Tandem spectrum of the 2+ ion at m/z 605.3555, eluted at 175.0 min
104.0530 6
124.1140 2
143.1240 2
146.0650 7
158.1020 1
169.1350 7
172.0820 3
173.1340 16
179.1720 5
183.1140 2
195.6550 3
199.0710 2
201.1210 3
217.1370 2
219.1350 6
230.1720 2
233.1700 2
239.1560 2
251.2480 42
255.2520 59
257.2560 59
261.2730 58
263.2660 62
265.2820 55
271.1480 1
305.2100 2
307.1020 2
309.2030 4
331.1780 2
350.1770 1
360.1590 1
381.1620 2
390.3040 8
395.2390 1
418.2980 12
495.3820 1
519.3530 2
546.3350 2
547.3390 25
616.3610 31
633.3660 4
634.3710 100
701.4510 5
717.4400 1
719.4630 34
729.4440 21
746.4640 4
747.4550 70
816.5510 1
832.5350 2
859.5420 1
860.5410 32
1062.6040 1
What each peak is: 104.0530 [immonium M], 201.1210 [y2-H2O], 219.1350 [y2], 350.1770 [y3], 390.3040 [a1], 418.2980 [b1], 519.3530 [a2], 547.3390 [b2], 616.3610 [b3-H2O], 634.3710 [b3], 719.4630 [a4], 729.4440 [b4-H2O], 747.4550 [b4], 860.5410 [b5]
Proposed sequence: (tmtpro)-IESILMSL
Posterior probability: 99%
Elemental formula: C48[13C]7H97N9[15N]2O16S
Theoretical neutral mass: 1208.7011 Da
Precursor mass error: -3.8 ppm
Intensity explained: 45%
Precursor neutral mass: 1208.696 Da
Stretches of unproven order: S7-L8

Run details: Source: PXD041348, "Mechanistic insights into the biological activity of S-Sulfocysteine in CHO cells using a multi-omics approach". Source organism: Cricetulus griseus. The sample: run type: fraction series; strain: CHO-K1 GS; material: cells; extract: tryptic peptides, high pH reversed-phase fraction; fraction: fraction 3. enzyme=trypsin. MS instrument: timsTOF Pro.